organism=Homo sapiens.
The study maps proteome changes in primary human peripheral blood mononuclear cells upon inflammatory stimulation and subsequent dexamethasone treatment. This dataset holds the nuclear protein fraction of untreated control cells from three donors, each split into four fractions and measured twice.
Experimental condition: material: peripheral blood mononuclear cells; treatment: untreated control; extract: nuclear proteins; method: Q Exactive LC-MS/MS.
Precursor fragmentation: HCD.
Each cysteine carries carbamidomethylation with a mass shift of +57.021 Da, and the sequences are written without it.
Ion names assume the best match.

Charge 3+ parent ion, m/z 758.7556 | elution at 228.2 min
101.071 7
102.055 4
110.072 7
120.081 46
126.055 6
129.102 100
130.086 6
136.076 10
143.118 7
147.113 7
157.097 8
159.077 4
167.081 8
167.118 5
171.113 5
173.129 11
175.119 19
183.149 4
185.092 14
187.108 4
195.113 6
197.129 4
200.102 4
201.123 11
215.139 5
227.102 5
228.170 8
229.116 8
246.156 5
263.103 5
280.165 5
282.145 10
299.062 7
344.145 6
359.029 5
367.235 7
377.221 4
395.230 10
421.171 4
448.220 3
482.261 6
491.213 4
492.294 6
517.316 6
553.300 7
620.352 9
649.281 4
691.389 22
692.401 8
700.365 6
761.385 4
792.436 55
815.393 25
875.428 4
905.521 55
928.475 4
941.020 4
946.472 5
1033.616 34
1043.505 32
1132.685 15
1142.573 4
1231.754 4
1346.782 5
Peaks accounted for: 101.071 immonium Q | 120.081 immonium F | 143.118 internal VA-28 | 157.097 internal PS-28 | 159.077 internal SA | 167.081 internal PS-18 | 167.118 a2 | 171.113 internal VA | 173.129 internal SI-28 | 175.119 y1 | 185.092 internal PS | 195.113 b2 | 197.129 internal LT-18 | 200.102 internal AQ | 201.123 internal SI | 215.139 internal LT | 228.170 internal VK | 246.156 y2 | 263.103 internal FD | 282.145 b3 | 344.145 internal DLD | 367.235 a4 | 377.221 b4-18 | 395.230 b4 | 421.171 internal SAFD | 448.220 internal TAQF | 482.261 b5 | 491.213 internal FDLD | 492.294 y4 | 517.316 y9^2 | 553.300 b6 | 620.352 y5 | 691.389 y6 | 700.365 b7 | 792.436 y7 | 815.393 b8 | 905.521 y8 | 928.475 b9 | 1033.616 y9 | 1043.505 b10 | 1132.685 y10 | 1142.573 b11 | 1231.754 y11 | 1346.782 y12
Call: PPSISAFDLDVVKLTAQFVAR - almost certain, 99%
Chemical formula: C105H168N26O30
Explained intensity: 72%
Cleavages seen: 18 of 20
Source protein: Splicing factor 3A subunit 1 (SF3A1, Q15459)
Stretches of unproven order: F18-V19